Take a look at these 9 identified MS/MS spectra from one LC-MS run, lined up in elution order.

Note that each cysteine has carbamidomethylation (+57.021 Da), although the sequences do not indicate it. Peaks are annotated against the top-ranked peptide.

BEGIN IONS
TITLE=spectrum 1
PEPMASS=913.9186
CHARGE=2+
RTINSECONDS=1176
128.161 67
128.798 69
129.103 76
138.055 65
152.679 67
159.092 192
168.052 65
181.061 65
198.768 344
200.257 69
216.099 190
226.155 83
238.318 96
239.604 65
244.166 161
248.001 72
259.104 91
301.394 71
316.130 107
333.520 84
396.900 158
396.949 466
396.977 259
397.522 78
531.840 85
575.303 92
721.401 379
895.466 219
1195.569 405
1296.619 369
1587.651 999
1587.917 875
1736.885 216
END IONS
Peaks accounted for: 244.166 is y2 +PK, 721.401 is y6, 895.466 is y8 +SS, 1195.569 is y11 +GDQ, 1296.619 is y12 +T, 216.099 is b2 +SQ, 129.103 is y1-18, 226.155 is y2-18, 159.092 is W immonium
First choice: SQWETGDQSSPHDKPK (90%)
Molecular formula: C77H115N23O29; Bond coverage: 6 of 15

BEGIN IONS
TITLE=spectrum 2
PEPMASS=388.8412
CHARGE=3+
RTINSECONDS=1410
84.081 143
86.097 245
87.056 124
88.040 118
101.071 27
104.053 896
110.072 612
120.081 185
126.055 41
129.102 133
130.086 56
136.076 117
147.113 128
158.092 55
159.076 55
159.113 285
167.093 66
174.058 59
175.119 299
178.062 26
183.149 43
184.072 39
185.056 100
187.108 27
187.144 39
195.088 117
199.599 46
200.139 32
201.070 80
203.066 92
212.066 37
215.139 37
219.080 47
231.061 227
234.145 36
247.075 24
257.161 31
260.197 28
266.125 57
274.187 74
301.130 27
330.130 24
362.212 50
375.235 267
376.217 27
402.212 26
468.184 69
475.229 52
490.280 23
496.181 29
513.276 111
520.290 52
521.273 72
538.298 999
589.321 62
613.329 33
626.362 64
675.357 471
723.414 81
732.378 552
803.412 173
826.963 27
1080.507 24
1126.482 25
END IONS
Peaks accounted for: 175.119 is y1 +R, 274.187 is y2 +V, 375.235 is y3 +T, 538.298 is y4 +Y, 675.357 is y5 +H, 732.378 is y6 +G, 803.412 is y7 +A, 402.212 is y7^2, 247.075 is b2 +MD, 158.092 is y1-17, 257.161 is y2-17, 520.290 is y4-18, 521.273 is y4-17, 219.080 is a2, 167.093 is int GH-28, 195.088 is int GH, 203.066 is int DD-28, 231.061 is int DD, 266.125 is int AGH, 301.130 is int HY, 88.040 is D immonium, 104.053 is M immonium, 110.072 is H immonium, 136.076 is Y immonium
First choice: MDDAGHYTVR (99%)
Molecular formula: C48H73N15O17S; Bond coverage: 8 of 9
Probably mixed in: NNITPLHAASK, charge 3, m/z 389.22; its peaks: 147.113 is y1, 234.145 is y2, 376.217 is y4, 513.276 is y5, 626.362 is y6, 723.414 is y7

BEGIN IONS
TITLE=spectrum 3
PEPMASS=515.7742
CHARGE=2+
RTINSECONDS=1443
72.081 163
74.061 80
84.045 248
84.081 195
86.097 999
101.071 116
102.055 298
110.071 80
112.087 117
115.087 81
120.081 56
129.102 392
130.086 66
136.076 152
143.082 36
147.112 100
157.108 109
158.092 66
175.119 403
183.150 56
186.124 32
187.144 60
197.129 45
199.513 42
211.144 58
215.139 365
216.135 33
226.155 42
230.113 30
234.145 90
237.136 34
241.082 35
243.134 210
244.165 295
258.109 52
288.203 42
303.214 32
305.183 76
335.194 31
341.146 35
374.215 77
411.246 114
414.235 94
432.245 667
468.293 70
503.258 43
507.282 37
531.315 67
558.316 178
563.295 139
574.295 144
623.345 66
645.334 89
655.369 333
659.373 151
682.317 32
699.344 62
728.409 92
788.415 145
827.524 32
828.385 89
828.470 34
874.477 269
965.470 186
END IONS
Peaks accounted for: 147.112 is y1 +K, 234.145 is y2 +S, 335.194 is y3 +T, 432.245 is y4 +P, 531.315 is y5 +V, 659.373 is y7 +GA, 788.415 is y8 +E, 243.134 is b2 +IE, 129.102 is y1-18, 130.086 is y1-17, 216.135 is y2-18, 414.235 is y4-18, 215.139 is a2, 258.109 is int EGA, 72.081 is V immonium, 74.061 is T immonium, 84.045 is E-18 immonium, 84.081 is K-17 immonium, 86.097 is L/I immonium, 102.055 is E immonium
First choice: IEEGAVPTSK (99%)
Molecular formula: C44H75N11O17; Bond coverage: 7 of 9

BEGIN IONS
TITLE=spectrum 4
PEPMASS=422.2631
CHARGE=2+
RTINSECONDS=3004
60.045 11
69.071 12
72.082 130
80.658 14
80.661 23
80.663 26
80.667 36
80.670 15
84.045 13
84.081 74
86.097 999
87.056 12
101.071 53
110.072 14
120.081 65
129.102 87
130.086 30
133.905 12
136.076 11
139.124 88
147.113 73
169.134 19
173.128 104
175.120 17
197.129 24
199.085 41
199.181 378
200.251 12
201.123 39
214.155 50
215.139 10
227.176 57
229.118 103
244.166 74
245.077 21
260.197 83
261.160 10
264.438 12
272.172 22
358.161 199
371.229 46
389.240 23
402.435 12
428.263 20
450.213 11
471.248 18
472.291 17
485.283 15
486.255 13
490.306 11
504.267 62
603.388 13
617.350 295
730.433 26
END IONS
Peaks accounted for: 147.113 is y1 +K, 260.197 is y2 +L, 389.240 is y3 +E, 504.267 is y4 +D, 617.350 is y5 +L, 730.433 is y6 +I, 227.176 is b2 +LI, 129.102 is y1-18, 130.086 is y1-17, 371.229 is y3-18, 486.255 is y4-18, 199.181 is a2, 201.123 is int LD-28, 229.118 is int LD, 245.077 is int DE, 358.161 is int LDE, 471.248 is int ILDE, 84.045 is E-18 immonium, 84.081 is K-17 immonium, 86.097 is L/I immonium
First choice: LILDELK (90%)
Molecular formula: C39H70N8O12; Bond coverage: 6 of 6

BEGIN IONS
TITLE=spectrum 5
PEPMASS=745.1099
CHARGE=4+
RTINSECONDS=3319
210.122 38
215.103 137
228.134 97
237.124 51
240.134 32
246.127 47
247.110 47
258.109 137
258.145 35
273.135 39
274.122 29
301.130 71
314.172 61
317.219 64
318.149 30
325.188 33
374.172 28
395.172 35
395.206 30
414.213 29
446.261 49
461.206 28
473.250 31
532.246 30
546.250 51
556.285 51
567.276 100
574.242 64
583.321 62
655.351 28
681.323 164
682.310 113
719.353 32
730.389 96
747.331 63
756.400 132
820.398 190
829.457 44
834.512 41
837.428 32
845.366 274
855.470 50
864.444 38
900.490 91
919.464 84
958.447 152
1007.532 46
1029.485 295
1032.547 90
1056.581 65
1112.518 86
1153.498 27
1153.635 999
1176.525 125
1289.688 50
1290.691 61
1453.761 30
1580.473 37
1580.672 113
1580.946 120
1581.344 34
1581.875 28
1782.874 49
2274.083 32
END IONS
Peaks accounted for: 317.219 is y3 +GLK, 446.261 is y4 +E, 583.321 is y5 +H, 730.389 is y6 +F, 829.457 is y7 +V, 900.490 is y8 +A, 1056.581 is y10 +GV, 1153.635 is y11 +P, 1290.691 is y12 +H, 1453.761 is y13 +Y, 228.134 is b2 +QV, 210.122 is b2-18, 374.172 is b3-17, 532.246 is b5-17, 747.331 is b7-18, 325.188 is int PGVA, 414.213 is int LYH, 574.242 is int CLYH
First choice: QVYTGTDSDNGLCLYHPGVAVFHEGLK (90%)
Molecular formula: C132H197N35O42S; Bond coverage: 11 of 26

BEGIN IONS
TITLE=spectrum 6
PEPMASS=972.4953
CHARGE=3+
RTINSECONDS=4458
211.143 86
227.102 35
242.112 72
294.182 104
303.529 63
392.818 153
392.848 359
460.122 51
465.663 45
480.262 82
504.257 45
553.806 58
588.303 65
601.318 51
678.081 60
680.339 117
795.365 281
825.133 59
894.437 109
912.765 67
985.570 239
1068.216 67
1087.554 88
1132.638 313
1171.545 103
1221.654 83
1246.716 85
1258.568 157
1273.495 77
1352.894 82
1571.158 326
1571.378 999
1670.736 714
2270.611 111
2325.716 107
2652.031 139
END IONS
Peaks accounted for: 294.182 is y2 +FK, 480.262 is y3 +W, 680.339 is y5 +AE, 795.365 is y6 +D, 894.437 is y7 +V, 1171.545 is y9 +NY, 1258.568 is y10 +S, 1670.736 is y15, 985.570 is b9, 1132.638 is b10 +F, 211.143 is b2-17, 242.112 is int PGS, 588.303 is int PIYVD
First choice: VKPIYVDVAFLPGSGNSNYVDAEWFK (90%)
Molecular formula: C138H199N31O39; Bond coverage: 10 of 25

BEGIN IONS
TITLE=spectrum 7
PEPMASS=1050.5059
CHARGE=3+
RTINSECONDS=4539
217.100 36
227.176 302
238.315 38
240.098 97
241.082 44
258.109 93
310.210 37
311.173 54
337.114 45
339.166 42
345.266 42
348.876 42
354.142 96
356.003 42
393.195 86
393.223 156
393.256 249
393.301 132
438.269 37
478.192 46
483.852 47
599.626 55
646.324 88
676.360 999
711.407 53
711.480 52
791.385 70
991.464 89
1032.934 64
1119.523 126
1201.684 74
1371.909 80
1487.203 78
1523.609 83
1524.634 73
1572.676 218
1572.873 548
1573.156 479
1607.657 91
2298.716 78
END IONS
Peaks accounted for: 676.360 is y5, 791.385 is y6 +D, 991.464 is y8 +AE, 1119.523 is y9 +Q, 1523.609 is y12 +DCE, 227.176 is b2 +LL, 711.407 is b6
First choice: LLEQNLEEQLFLRDCEQAEDWMAIR (90%)
Molecular formula: C136H213N37O45S2; Bond coverage: 7 of 24

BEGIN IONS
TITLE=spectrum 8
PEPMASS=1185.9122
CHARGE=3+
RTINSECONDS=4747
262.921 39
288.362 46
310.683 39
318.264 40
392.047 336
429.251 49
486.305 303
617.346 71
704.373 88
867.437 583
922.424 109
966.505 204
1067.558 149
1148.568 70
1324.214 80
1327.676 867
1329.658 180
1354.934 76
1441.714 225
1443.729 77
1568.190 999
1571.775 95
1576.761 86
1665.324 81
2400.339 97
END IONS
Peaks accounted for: 486.305 is y4, 617.346 is y5 +M, 704.373 is y6 +S, 867.437 is y7 +Y, 966.505 is y8 +V, 1067.558 is y9 +T, 1327.676 is y11 +PY, 1441.714 is y12 +N, 1148.568 is b10, 1576.761 is b14
First choice: LNELEHVNQALEDAYVFENPYTVYSMPTLR (90%)
Molecular formula: C160H239N39O51S; Bond coverage: 10 of 29

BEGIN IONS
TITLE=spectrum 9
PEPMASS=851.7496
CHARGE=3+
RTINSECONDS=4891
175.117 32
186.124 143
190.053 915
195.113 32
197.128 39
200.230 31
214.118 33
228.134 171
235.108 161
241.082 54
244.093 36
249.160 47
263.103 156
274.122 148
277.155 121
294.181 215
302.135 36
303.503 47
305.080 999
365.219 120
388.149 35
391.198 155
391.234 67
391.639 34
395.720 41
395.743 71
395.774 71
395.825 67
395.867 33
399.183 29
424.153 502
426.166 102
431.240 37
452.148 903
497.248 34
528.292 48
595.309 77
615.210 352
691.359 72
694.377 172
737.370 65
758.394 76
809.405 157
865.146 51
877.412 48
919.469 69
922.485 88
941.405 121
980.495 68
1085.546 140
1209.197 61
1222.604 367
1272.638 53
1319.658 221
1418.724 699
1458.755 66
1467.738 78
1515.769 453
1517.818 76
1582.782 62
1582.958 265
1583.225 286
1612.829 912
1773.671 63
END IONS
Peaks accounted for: 294.181 is y2 +FK, 365.219 is y3 +A, 595.309 is y5 +TE, 694.377 is y6 +V, 809.405 is y7 +D, 922.485 is y8 +L, 1085.546 is y9 +Y, 1222.604 is y10 +H, 1418.724 is y12 +PV, 1515.769 is y13 +P, 758.394 is y13^2, 1612.829 is y14 +P, 190.053 is b1 +[Acetyl]-M[Oxidation], 305.080 is b2 +D, 452.148 is b3 +F, 615.210 is b4 +Y, 941.405 is b7 +INV, 277.155 is y2-17, 241.082 is b2-64, 388.149 is b3-64, 877.412 is b7-64, 424.153 is a3, 186.124 is int NV-28, 195.113 is int PP, 197.128 is int VP, 214.118 is int NV, 228.134 is int IN, 235.108 is int DF-28, 263.103 is int DF, 302.135 is int TEA, 391.198 is int YIN, 391.234 is int VPPP, 426.166 is int DFY, 431.240 is int PPVH, 497.248 is int PVHY, 528.292 is int PPPVH, 691.359 is int PPPVHY
First choice: [Acetyl]-M[Oxidation]DFYINVPPPVHYLDVTEAFK (99%)
Molecular formula: C121H173N25O34S; Bond coverage: 15 of 20

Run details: Taxonomy: Schistosoma mansoni. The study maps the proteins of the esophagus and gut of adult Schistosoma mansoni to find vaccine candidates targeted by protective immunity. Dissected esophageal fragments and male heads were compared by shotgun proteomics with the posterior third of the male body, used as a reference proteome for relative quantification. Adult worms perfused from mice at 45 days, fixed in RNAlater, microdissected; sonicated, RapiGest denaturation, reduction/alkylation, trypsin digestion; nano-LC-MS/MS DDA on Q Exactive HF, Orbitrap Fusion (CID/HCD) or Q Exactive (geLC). Sample details: material: esophageal fragment; time: adult, 45 days after mouse infection. The proteins were cleaved with trypsin.